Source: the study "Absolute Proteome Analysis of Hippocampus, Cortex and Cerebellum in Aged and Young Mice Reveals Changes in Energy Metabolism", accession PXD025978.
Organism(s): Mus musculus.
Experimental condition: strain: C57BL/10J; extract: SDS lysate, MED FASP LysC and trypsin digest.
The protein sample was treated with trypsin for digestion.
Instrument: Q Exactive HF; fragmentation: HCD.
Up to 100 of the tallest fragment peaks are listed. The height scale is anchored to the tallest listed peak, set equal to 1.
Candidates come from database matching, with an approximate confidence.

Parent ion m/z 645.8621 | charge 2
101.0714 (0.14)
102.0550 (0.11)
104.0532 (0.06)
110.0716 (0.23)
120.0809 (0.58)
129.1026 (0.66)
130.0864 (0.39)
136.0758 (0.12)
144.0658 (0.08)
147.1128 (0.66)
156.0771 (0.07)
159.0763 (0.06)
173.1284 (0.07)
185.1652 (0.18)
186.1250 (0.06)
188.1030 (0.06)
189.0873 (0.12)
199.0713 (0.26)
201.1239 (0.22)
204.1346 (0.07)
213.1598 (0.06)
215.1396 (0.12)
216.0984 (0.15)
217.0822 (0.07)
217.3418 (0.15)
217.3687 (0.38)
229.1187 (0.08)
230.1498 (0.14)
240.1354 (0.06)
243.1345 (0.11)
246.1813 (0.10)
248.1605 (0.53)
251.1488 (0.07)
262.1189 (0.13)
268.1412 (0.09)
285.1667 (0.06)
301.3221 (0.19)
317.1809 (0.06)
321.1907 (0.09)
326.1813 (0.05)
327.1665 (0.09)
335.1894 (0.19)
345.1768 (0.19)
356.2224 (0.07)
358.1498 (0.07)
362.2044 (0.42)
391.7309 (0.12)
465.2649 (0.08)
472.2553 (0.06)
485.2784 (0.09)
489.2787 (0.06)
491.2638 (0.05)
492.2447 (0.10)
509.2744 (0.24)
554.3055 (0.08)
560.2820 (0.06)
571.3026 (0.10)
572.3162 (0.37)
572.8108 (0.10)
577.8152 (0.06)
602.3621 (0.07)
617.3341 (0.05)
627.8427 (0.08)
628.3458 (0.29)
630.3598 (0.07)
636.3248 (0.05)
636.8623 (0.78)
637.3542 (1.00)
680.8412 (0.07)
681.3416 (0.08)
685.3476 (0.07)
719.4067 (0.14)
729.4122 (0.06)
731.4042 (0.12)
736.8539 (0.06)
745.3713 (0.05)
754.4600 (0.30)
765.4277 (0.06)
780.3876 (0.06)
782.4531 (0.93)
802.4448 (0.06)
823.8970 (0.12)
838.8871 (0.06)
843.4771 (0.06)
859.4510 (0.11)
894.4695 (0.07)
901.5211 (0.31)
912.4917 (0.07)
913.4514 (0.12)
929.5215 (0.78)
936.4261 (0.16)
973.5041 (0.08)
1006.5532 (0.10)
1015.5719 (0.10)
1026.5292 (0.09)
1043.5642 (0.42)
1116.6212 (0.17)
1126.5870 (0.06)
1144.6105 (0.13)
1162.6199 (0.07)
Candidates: {"QRISSPLFNTK": "99%"}
PTMs: none
Molecular formula: C57H95N17O17
Calculated monoisotopic mass: 1289.7092 Da
Mass error: +0.4 ppm
Explained intensity: 67%
Backbone bonds with an ion: 8 of 10
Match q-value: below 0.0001
From protein: UDP-N-acetylglucosamine--peptide N-acetylglucosaminyltransferase 110 kDa subunit (Ogt, Q8CGY8)
Location: 1000-1010
Protein's organism: Mus musculus
Marked peaks: 147.1128 -> y1 +K, 248.1605 -> y2 +T, 362.2044 -> y3 +N, 509.2744 -> y4 +F, 719.4067 -> y6 +PL, 1006.5532 -> y9 +ISS, 285.1667 -> b2 +QR, 485.2784 -> b4 +IS, 572.3162 -> b5 +S, 335.1894 -> b6++ +P, 782.4531 -> b7 +L, 391.7309 -> b7++, 929.5215 -> b8 +F, 465.2649 -> b8++, 1043.5642 -> b9 +N, 1144.6105 -> b10 +T, 572.8108 -> b10++, 129.1026 -> y1-H2O, 130.0864 -> y1-NH3, 230.1498 -> y2-H2O, 345.1768 -> y3-NH3, 491.2638 -> y4-H2O, 492.2447 -> y4-NH3, 268.1412 -> b2-NH3, 554.3055 -> b5-H2O, 326.1813 -> b6-H2O++, 765.4277 -> b7-NH3, 912.4917 -> b8-NH3, 1026.5292 -> b9-NH3, 101.0714 -> a1, 754.4600 -> a7, 901.5211 -> a8, 1015.5719 -> a9, 1116.6212 -> a10, 636.8623 -> p-H2O++, 637.3542 -> p-NH3++, 173.1284 -> int IS-CO, 188.1030 -> int NT-CO, 201.1239 -> int IS, 216.0984 -> int NT, 262.1189 -> int FN, 472.2553 -> int PLFN, 120.0809 -> immonium F